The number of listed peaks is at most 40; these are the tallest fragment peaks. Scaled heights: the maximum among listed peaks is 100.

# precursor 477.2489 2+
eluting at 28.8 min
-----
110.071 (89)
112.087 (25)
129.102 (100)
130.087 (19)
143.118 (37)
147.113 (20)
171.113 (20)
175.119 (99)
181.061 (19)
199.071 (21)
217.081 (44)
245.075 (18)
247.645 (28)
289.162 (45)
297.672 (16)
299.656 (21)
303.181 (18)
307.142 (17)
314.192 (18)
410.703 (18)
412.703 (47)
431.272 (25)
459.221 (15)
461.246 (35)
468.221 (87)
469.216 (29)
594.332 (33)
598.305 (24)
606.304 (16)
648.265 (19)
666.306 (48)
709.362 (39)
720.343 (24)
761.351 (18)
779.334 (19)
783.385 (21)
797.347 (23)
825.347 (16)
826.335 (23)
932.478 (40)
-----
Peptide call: GLANHGQTR
Confidence: 0.95
Mods: none
Formula: C38H64N16O13
Theoretical neutral mass: 952.4839 Da
Precursor mass error: -0.7 ppm
Explained intensity: 29%
Bonds covered: 4 of 8
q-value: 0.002
Source protein: Metastasis-associated protein MTA1 (Mta1, Q8K4B0)
Protein positions: 605-613
Neutral mass: 952.483 Da
Stretches of unproven order: G1-L2, A3-N4, G6-T8
Peak identities: Imm-H at 110.07, Imm-R-NH3 at 112.09, a2 at 143.12, b2 at 171.11, y1 at 175.12, y5^2 at 299.66, y4 at 461.25, y5 at 598.31, y7 at 783.39

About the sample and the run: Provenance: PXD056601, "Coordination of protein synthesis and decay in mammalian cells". Taxon: Mus musculus. Digestion was done with trypsin. Peptides were fragmented with HCD and the spectra were recorded on Orbitrap Exploris 480.